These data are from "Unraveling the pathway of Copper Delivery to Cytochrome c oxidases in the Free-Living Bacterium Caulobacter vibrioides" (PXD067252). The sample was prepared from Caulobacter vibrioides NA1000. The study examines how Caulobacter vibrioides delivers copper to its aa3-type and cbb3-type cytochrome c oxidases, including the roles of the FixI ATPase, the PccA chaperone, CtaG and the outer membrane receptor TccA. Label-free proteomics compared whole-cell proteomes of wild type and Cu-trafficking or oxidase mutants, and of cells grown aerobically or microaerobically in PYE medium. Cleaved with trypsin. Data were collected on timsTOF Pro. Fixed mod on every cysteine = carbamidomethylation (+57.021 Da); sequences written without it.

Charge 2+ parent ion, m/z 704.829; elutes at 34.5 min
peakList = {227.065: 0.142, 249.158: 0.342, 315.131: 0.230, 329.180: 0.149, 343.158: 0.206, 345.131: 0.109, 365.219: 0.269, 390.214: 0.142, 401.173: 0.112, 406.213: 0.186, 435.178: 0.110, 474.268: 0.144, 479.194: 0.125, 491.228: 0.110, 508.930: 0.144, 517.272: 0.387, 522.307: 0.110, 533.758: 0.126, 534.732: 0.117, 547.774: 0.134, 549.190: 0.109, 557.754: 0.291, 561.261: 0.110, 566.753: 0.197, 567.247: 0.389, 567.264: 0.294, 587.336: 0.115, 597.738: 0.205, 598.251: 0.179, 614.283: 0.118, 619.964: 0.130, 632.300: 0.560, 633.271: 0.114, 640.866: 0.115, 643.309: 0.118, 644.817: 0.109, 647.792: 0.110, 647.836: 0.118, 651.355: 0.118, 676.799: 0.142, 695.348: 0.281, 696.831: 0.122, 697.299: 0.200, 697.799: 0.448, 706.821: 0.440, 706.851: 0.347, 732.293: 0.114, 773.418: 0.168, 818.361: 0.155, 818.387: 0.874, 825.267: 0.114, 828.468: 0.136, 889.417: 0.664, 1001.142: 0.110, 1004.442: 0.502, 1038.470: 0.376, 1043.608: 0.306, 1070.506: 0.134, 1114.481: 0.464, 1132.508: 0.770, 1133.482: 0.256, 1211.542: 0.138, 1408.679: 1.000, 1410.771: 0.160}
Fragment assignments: y4 517.27, y5 +D 632.30, y6 +W 818.39, y7 +A 889.42, y8 +D 1004.44, y9 +Q 1132.51, y9^2+ 566.75, y5-H2O 614.28, y9-H2O 1114.48, y9-H2O^2+ 557.75, a2 249.16, int QDA 315.13, int DLN 343.16
What it could be:
1. YIQDAWDLNDR	firm, 99%
Mods: none | Molecular formula: C62H89N17O21 | Theoretical neutral mass: 1407.6419 Da | Matched intensity: 37% | Cleavages seen: 6 of 10 | Organism: Caulobacter vibrioides | Specificity: one end was not made by the enzyme